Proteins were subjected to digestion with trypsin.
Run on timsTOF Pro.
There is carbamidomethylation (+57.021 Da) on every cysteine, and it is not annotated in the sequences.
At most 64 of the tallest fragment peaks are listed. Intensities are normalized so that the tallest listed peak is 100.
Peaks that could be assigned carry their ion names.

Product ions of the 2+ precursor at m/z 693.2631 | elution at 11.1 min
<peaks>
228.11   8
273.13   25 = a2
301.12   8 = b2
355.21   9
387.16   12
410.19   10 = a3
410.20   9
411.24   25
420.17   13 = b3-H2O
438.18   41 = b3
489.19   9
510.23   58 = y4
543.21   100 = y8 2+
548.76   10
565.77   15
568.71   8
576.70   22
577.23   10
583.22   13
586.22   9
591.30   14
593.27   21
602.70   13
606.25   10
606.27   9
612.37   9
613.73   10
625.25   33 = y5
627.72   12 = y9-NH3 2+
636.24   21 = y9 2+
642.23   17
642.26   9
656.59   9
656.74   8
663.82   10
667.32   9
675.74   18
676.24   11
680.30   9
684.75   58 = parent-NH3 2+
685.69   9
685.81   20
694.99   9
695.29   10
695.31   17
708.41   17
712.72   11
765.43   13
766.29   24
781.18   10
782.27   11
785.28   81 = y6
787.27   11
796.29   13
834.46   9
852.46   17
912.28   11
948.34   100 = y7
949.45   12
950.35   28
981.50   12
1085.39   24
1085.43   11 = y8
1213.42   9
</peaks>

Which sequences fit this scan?
  NWHYCDGYDR 0.99